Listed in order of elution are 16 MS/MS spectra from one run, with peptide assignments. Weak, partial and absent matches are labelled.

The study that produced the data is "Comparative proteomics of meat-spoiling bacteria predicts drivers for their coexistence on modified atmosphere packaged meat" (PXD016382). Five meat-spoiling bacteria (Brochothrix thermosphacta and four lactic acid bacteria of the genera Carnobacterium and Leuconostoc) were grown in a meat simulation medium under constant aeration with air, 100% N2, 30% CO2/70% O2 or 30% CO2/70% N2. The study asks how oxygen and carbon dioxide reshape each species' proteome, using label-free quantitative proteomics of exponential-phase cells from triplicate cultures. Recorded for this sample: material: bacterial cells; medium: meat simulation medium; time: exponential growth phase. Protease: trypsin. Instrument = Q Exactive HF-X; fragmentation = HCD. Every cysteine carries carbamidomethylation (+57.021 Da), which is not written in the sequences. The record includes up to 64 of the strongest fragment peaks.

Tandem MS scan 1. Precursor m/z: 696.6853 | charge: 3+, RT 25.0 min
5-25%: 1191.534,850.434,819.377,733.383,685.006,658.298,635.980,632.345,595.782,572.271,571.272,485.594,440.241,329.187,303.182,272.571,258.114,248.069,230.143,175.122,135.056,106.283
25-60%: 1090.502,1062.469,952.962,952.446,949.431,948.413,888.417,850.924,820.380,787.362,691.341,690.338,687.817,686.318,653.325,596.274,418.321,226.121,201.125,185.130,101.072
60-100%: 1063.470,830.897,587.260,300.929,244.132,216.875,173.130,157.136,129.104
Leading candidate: AIDKPESEKTTTTSSYSSR
Chance of being right: 0.90
Elemental formula: C86H142N24O36
Matched intensity: 23%
Organism: Brochothrix thermosphacta
Measured neutral mass: 2087.034 Da
Peak labels: 157.14 -> a2 | 175.12 -> y1 | 185.13 -> b2 | 686.32 -> y6 | 787.36 -> y7 | 830.90 -> y15²⁺ | 888.42 -> y8 | 952.45 -> y17²⁺ | 1090.50 -> y10

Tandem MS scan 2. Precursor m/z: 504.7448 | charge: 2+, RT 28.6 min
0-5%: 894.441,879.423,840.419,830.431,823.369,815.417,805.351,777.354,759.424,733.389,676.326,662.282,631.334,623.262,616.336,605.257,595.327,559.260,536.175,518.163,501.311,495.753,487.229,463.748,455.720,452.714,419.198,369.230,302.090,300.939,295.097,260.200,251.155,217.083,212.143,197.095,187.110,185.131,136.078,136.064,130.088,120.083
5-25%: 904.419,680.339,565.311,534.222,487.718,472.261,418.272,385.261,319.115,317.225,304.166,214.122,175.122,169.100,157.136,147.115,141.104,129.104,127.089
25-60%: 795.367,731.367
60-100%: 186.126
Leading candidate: NVDDM[+15.9949]TGLK
Chance of being right: 0.99
Elemental formula: C40H69N11O17S
Matched intensity: 57%
Measured neutral mass: 1007.475 Da
Peak labels: 129.10 -> y1-H2O | 130.09 -> y1-NH3 | 147.12 -> y1 | 186.13 -> a2 | 197.10 -> b2-NH3 | 214.12 -> b2 | 260.20 -> y2 | 317.23 -> y3 | 418.27 -> y4 | 501.31 -> y5-CH4SO | 565.31 -> y5 | 616.34 -> y6-CH4SO | 680.34 -> y6 | 731.37 -> y7-CH4SO | 777.35 -> y7-H2O | 795.37 -> y7 | 894.44 -> y8
Probable second peptide in the scan: KM[+15.9949]TMDPIR/2 at m/z 504.26, with 175.12 -> y1 | 385.26 -> y3 | 623.26 -> b5 | 631.33 -> y5 | 879.42 -> y7

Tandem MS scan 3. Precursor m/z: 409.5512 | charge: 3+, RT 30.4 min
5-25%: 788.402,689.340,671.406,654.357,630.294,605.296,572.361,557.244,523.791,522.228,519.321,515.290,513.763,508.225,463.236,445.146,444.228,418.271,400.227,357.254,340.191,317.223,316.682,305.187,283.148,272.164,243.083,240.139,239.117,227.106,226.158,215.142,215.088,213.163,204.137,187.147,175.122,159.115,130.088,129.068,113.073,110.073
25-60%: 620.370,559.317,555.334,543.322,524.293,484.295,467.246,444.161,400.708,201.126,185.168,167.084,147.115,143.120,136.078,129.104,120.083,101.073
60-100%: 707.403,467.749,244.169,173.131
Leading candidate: SITHVFEHEK
Chance of being right: 0.90
Elemental formula: C55H83N15O17
Matched intensity: 18%
Measured neutral mass: 1225.632 Da
Peak labels: 110.07 -> immonium H | 120.08 -> immonium F | 129.10 -> y1-H2O | 130.09 -> y1-NH3 | 147.12 -> y1 | 173.13 -> a2 | 201.13 -> b2 | 463.24 -> y7²⁺ | 513.76 -> y8²⁺ | 689.34 -> y5 | 788.40 -> y6

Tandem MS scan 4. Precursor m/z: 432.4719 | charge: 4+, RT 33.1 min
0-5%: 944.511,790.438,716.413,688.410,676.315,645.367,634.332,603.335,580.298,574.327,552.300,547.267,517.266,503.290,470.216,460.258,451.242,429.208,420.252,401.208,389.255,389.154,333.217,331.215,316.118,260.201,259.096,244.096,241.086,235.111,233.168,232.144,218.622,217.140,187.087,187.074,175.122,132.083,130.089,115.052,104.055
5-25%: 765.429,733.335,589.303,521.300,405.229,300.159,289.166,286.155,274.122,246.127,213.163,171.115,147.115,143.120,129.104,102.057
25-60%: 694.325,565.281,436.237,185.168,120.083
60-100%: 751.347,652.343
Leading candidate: unassigned
Measured neutral mass: 1725.858 Da

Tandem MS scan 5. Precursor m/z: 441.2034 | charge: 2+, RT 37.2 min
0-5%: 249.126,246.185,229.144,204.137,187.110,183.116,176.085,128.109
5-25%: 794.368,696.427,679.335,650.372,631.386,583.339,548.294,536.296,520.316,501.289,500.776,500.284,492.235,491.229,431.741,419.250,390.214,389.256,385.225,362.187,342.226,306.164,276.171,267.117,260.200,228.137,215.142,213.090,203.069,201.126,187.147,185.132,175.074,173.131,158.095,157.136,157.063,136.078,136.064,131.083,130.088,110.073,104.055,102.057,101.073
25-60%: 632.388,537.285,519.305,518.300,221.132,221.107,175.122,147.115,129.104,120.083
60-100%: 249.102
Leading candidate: SDMEIMR
Chance of being right: 0.90
Elemental formula: C34H60N10O13S2
Matched intensity: 15%
Organism: Brochothrix thermosphacta
Measured neutral mass: 880.392 Da
Peak labels: 102.06 -> immonium E | 104.06 -> immonium M | 158.10 -> y1-NH3 | 175.07 -> a2 | 175.12 -> y1 | 203.07 -> b2 | 306.16 -> y2 | 419.25 -> y3 | 548.29 -> y4 | 679.34 -> y5 | 794.37 -> y6

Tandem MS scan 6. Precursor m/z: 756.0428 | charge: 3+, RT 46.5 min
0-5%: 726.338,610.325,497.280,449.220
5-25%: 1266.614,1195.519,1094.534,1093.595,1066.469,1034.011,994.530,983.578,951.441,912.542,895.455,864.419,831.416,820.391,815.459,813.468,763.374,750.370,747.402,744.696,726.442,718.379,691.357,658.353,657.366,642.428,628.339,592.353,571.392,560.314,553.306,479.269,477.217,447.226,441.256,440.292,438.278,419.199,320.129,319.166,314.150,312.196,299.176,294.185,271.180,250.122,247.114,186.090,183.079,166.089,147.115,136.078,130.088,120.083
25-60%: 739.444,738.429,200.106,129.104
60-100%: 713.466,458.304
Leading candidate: AQNYKPIKQEDMESYFFK
Chance of being right: 0.99
Elemental formula: C104H152N24O31S
Matched intensity: 30%
Measured neutral mass: 2265.107 Da
Peak labels: 120.08 -> immonium F | 129.10 -> y1-H2O | 130.09 -> y1-NH3 | 136.08 -> immonium Y | 147.12 -> y1 | 183.08 -> b2-NH3 | 200.11 -> b2 | 294.19 -> y2 | 314.15 -> b3 | 441.26 -> y3 | 449.22 -> a4 | 477.22 -> b4 | 691.36 -> y5 | 726.34 -> y11²⁺ | 750.37 -> precursor-NH3³⁺ | 815.46 -> b7 | 831.42 -> y13²⁺ | 895.46 -> y14²⁺ | 951.44 -> y7 | 1034.01 -> y16²⁺ | 1066.47 -> y8 | 1195.52 -> y9
Probable second peptide in the scan: VM[+15.9949]TAMVTPFDAEGK/2 at m/z 756.87, with 247.11 -> b2 | 419.20 -> b4 | 763.37 -> y7 | 864.42 -> y8 | 1094.53 -> y10 | 1266.61 -> y12

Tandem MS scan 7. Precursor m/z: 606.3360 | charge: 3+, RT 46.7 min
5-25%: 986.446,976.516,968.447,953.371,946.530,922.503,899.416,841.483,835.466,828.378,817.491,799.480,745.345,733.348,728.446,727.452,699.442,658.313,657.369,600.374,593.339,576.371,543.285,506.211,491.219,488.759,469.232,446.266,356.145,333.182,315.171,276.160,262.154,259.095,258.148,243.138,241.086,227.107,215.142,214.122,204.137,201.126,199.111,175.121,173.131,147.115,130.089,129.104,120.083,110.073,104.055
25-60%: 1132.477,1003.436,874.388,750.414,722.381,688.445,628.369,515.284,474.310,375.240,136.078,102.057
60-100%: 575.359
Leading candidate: RAGVMIVNPEPTEYIK
Chance of being right: 0.90
Elemental formula: C81H133N21O24S
Matched intensity: 27%
Organism: Brochothrix thermosphacta
Measured neutral mass: 1815.986 Da
Peak labels: 102.06 -> immonium E | 104.06 -> immonium M | 129.10 -> y1-H2O | 130.09 -> y1-NH3 | 136.08 -> immonium Y | 147.12 -> y1 | 258.15 -> b5²⁺ | 488.76 -> y8²⁺ | 515.28 -> b5 | 600.37 -> a6 | 628.37 -> b6 | 750.41 -> y6 | 841.48 -> b8 | 976.52 -> y8
Probable second peptide in the scan: KGDELDSEEELTVLSR/3 at m/z 607.31, with 175.12 -> y1 | 262.15 -> y2 | 375.24 -> y3 | 474.31 -> y4 | 543.29 -> b5 | 575.36 -> y5 | 658.31 -> b6 | 688.45 -> y6 | 745.35 -> b7 | 817.49 -> y7 | 874.39 -> b8 | 946.53 -> y8 | 1003.44 -> b9 | 1132.48 -> b10

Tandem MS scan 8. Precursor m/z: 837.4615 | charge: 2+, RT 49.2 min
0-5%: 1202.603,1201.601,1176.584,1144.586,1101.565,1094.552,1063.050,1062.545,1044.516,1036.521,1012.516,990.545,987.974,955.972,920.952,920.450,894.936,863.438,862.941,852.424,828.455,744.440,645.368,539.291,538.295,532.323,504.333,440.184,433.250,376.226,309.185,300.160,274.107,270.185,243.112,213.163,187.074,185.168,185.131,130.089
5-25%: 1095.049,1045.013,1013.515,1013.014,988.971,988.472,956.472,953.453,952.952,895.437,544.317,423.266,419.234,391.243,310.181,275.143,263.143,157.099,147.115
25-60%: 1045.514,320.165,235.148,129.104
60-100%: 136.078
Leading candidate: QNVDVQFVVTPVNSK
Chance of being right: 0.90
Elemental formula: C74H120N20O24
Matched intensity: 13%
Organism: Brochothrix thermosphacta
Measured neutral mass: 1672.908 Da
Peak labels: 129.10 -> y1-H2O | 130.09 -> y1-NH3 | 147.12 -> y1 | 243.11 -> b2 | 440.18 -> b4-NH3 | 544.32 -> y5 | 645.37 -> y6 | 744.44 -> y7 | 828.46 -> precursor-H2O²⁺ | 1012.52 -> b9-NH3

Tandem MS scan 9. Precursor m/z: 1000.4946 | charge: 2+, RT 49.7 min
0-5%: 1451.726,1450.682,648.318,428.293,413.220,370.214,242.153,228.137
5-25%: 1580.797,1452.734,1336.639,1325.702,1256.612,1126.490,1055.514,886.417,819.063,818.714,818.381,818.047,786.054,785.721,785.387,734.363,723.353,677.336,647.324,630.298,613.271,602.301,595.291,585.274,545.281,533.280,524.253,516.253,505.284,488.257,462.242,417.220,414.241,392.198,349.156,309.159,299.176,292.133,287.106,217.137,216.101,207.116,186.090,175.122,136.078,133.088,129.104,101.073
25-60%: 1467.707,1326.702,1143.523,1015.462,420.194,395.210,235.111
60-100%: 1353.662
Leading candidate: AYGQINPLQEYQAEGYR
Chance of being right: 0.99
Elemental formula: C89H130N24O29
Matched intensity: 68%
Organism: Brochothrix thermosphacta
Measured neutral mass: 1998.975 Da
Peak labels: 101.07 -> immonium Q | 136.08 -> immonium Y | 175.12 -> y1 | 186.09 -> int. GQ | 207.12 -> a2 | 228.14 -> int. IN | 235.11 -> b2 | 242.15 -> int. QI | 292.13 -> b3 | 299.18 -> int. GQI | 349.16 -> int. YGQ | 392.20 -> a4 | 395.21 -> y3 | 413.22 -> int. GQIN | 420.19 -> b4 | 462.24 -> int. YGQI | 505.28 -> a5 | 516.25 -> b5-NH3 | 524.25 -> y4 | 533.28 -> b5 | 595.29 -> y5 | 630.30 -> b6-NH3 | 647.32 -> b6 | 677.34 -> y11²⁺ | 723.35 -> y6 | 734.36 -> y12²⁺ | 886.42 -> y7 | 1015.46 -> y8 | 1126.49 -> y9-NH3 | 1143.52 -> y9 | 1256.61 -> y10 | 1336.64 -> y11-NH3 | 1353.66 -> y11 | 1450.68 -> y12-NH3 | 1467.71 -> y12 | 1580.80 -> y13

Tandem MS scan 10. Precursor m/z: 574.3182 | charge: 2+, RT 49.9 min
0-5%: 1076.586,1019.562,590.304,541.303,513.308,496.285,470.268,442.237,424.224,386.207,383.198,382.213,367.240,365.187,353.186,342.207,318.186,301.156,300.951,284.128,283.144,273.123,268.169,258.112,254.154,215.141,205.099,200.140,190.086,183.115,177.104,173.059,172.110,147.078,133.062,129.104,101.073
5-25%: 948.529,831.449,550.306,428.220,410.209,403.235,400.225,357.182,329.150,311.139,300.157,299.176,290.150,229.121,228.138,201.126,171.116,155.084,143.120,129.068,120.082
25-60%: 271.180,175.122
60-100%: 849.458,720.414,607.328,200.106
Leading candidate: AGAVEIGFIDR
Chance of being right: 0.99
Elemental formula: C51H82N14O16
Matched intensity: 86%
Organism: Brochothrix thermosphacta
Measured neutral mass: 1146.622 Da
Peak labels: 101.07 -> a2 | 120.08 -> immonium F | 129.07 -> b2 | 143.12 -> int. AV-CO | 171.12 -> int. AV | 172.11 -> a3 | 175.12 -> y1 | 177.10 -> int. GF-CO | 200.11 -> b3 | 201.13 -> int. VE-CO | 205.10 -> int. GF | 228.14 -> int. GAV | 229.12 -> int. VE | 271.18 -> a4 | 273.12 -> y2-NH3 | 290.15 -> y2 | 299.18 -> b4 | 300.16 -> int. AVE | 318.19 -> int. IGF | 342.21 -> int. VEI | 357.18 -> int. GAVE | 386.21 -> y3-NH3 | 400.23 -> a5 | 403.24 -> y3 | 410.21 -> b5-H2O | 428.22 -> b5 | 513.31 -> a6 | 541.30 -> b6 | 550.31 -> y4 | 590.30 -> y5-NH3 | 607.33 -> y5 | 720.41 -> y6 | 831.45 -> y7-H2O | 849.46 -> y7 | 948.53 -> y8 | 1019.56 -> y9 | 1076.59 -> y10

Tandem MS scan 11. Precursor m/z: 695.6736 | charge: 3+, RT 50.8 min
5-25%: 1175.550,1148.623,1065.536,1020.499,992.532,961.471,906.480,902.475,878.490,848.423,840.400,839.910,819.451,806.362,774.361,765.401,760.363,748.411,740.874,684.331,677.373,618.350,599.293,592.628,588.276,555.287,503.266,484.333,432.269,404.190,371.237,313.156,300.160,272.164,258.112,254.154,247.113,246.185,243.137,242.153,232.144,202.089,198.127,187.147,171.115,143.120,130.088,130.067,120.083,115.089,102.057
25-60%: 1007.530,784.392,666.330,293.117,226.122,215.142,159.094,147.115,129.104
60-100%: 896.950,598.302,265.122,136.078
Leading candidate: YEPQSIEEGRYDWWVK
Chance of being right: 0.99
Elemental formula: C97H133N23O29
Matched intensity: 63%
Organism: Brochothrix thermosphacta
Measured neutral mass: 2083.999 Da
Peak labels: 102.06 -> immonium E | 129.10 -> y1-H2O | 130.09 -> y1-NH3 | 136.08 -> immonium Y | 147.12 -> y1 | 159.09 -> immonium W | 198.13 -> int. PQ-CO | 215.14 -> int. IE-CO | 226.12 -> int. PQ | 243.14 -> int. IE | 246.19 -> y2 | 265.12 -> a2 | 293.12 -> b2 | 313.16 -> int. PQS | 432.27 -> y3 | 555.29 -> y8²⁺ | 598.30 -> y14³⁺ | 618.35 -> y4 | 684.33 -> y10²⁺ | 740.87 -> y11²⁺ | 784.39 -> y12²⁺ | 839.91 -> y13-NH3²⁺ | 848.42 -> y13²⁺ | 896.95 -> y14²⁺ | 961.47 -> y15²⁺

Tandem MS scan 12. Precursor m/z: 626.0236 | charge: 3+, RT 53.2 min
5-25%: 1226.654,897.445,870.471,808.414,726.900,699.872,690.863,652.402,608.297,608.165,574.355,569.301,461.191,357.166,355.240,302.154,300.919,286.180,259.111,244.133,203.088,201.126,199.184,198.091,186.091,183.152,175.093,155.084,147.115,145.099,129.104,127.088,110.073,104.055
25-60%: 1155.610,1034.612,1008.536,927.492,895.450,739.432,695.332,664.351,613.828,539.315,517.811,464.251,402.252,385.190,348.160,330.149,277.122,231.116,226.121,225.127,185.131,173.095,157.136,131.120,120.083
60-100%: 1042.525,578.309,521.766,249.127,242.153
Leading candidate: GSANNTALIPAHILEQVK
Chance of being right: 0.60
Measured neutral mass: 1875.049 Da
Peak labels: 110.07 -> immonium H | 147.12 -> y1 | 198.09 -> b3-H2O | 517.81 -> y9²⁺ | 574.36 -> y10²⁺ | 1034.61 -> y9

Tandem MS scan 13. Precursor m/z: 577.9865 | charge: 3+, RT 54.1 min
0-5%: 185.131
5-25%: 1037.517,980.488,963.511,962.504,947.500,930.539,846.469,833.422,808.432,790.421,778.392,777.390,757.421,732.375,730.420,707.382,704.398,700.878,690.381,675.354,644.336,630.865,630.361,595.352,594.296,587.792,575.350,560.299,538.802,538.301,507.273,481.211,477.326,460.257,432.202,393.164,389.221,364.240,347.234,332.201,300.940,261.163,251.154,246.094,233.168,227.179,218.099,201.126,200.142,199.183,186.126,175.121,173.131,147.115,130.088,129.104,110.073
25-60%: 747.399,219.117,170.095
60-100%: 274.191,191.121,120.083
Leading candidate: AFLLLHGFTGNTADVR
Chance of being right: 0.99
Elemental formula: C79H122N22O22
Matched intensity: 54%
Measured neutral mass: 1730.938 Da
Peak labels: 110.07 -> immonium H | 120.08 -> immonium F | 175.12 -> y1 | 191.12 -> a2 | 199.18 -> int. LL-CO | 219.12 -> b2 | 227.18 -> int. LL | 233.17 -> int. FL-CO | 251.15 -> int. LH | 261.16 -> int. FL | 274.19 -> y2 | 332.20 -> b3 | 364.24 -> int. LLH | 389.22 -> y3 | 460.26 -> y4 | 477.33 -> int. LLLH | 587.79 -> y11²⁺ | 644.34 -> y12²⁺ | 675.35 -> y6 | 700.88 -> y13²⁺ | 732.38 -> y7 | 757.42 -> y14²⁺ | 833.42 -> y8 | 980.49 -> y9 | 1037.52 -> y10

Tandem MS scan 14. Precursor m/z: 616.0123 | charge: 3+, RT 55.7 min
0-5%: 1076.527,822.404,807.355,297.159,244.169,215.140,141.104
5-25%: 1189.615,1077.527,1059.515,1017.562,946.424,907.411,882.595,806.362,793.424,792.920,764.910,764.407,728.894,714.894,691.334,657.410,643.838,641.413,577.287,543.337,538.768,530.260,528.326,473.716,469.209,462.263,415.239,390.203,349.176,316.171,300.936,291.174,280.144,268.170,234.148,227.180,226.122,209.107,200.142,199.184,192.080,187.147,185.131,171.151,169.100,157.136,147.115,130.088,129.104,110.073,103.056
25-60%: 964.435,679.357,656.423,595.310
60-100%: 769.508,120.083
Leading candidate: KPFAVLLLGTDNDLDSK
Chance of being right: 0.99
Elemental formula: C83H136N20O27
Matched intensity: 63%
Measured neutral mass: 1845.015 Da
Peak labels: 120.08 -> immonium F | 129.10 -> y1-H2O | 130.09 -> y1-NH3 | 147.12 -> y1 | 199.18 -> int. LL-CO | 227.18 -> int. LL | 234.15 -> y2 | 280.14 -> y5-H2O²⁺ | 316.17 -> int. PFA | 349.18 -> y3 | 415.24 -> int. PFAV | 462.26 -> y4 | 473.72 -> y9-H2O²⁺ | 528.33 -> int. PFAVL | 530.26 -> y10-H2O²⁺ | 543.34 -> b5 | 577.29 -> y5 | 641.41 -> int. PFAVLL | 643.84 -> y12-NH3²⁺ | 656.42 -> b6 | 691.33 -> y6 | 728.89 -> y14-NH3²⁺ | 769.51 -> b7 | 806.36 -> y7 | 882.60 -> b8 | 907.41 -> y8 | 946.42 -> y9-H2O | 964.44 -> y9 | 1059.52 -> y10-H2O | 1077.53 -> y10

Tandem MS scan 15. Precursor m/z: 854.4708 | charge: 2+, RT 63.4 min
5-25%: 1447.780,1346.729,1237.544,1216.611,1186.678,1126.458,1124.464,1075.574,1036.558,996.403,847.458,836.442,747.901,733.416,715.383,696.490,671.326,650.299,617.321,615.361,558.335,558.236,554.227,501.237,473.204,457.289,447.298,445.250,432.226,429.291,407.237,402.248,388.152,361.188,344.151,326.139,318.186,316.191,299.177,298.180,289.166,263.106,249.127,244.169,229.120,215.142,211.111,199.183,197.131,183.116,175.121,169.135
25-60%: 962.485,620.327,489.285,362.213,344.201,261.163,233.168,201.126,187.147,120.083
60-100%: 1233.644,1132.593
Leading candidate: LFTITGLDNIMSINR
Chance of being right: 0.99
Elemental formula: C75H126N20O23S
Matched intensity: 75%
Organism: Brochothrix thermosphacta
Measured neutral mass: 1706.927 Da
Peak labels: 120.08 -> immonium F | 175.12 -> y1 | 183.12 -> int. SI-H2O | 187.15 -> int. TI-CO | 197.13 -> int. TI-H2O | 201.13 -> int. SI | 215.14 -> int. TI | 229.12 -> int. LD | 233.17 -> a2 | 249.13 -> int. FT | 261.16 -> b2 | 289.17 -> y2 | 298.18 -> int. TIT-H2O | 316.19 -> int. TIT | 344.20 -> b3-H2O | 362.21 -> b3 | 402.25 -> y3 | 457.29 -> b4-H2O | 489.29 -> y4 | 558.34 -> b5-H2O | 615.36 -> b6-H2O | 617.32 -> y11²⁺ | 620.33 -> y5 | 715.38 -> y13-H2O²⁺ | 733.42 -> y6 | 847.46 -> y7 | 962.49 -> y8 | 1075.57 -> y9 | 1132.59 -> y10 | 1216.61 -> y11-NH3 | 1233.64 -> y11 | 1346.73 -> y12 | 1447.78 -> y13

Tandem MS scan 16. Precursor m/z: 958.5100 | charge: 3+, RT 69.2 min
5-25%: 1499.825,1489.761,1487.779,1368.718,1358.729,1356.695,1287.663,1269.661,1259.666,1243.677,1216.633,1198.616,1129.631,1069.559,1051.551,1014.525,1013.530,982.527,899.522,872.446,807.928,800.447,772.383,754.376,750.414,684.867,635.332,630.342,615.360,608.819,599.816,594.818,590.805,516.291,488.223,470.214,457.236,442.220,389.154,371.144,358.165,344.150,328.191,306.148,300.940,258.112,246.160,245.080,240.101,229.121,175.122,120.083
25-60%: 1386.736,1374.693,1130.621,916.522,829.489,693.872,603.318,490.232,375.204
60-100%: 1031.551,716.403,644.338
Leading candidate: EQMVQRPLSFAVIDEVDSILIDEAR
Chance of being right: 0.99
Elemental formula: C125H205N33O42S
Matched intensity: 92%
Organism: Brochothrix thermosphacta
Measured neutral mass: 2872.508 Da
Peak labels: 120.08 -> immonium F | 175.12 -> y1 | 229.12 -> int. ID | 240.10 -> b2-H2O | 245.08 -> int. DE | 246.16 -> y2 | 258.11 -> b2 | 306.15 -> int. SFA | 328.19 -> int. VID | 344.15 -> int. DEV | 358.17 -> int. IDE | 371.14 -> b3-H2O | 375.20 -> y3 | 389.15 -> b3 | 457.24 -> int. VIDE | 470.21 -> b4-H2O | 488.22 -> b4 | 490.23 -> y4 | 516.29 -> int. PLSFA | 599.82 -> b10-H2O²⁺ | 603.32 -> y5 | 608.82 -> b10²⁺ | 615.36 -> int. PLSFAV | 635.33 -> b11-H2O²⁺ | 644.34 -> b11²⁺ | 684.87 -> b12-H2O²⁺ | 693.87 -> b12²⁺ | 716.40 -> y6 | 750.41 -> b13²⁺ | 754.38 -> b6-H2O | 772.38 -> b6 | 807.93 -> b14²⁺ | 829.49 -> y7 | 872.45 -> b15²⁺ | 916.52 -> y8 | 982.53 -> b8 | 1013.53 -> y9-H2O | 1014.53 -> y9-NH3 | 1031.55 -> y9 | 1069.56 -> b9 | 1130.62 -> y10 | 1198.62 -> b10-H2O | 1216.63 -> b10 | 1259.67 -> y11 | 1269.66 -> b11-H2O | 1287.66 -> b11 | 1368.72 -> b12-H2O | 1374.69 -> y12 | 1386.74 -> b12 | 1487.78 -> y13 | 1499.83 -> b13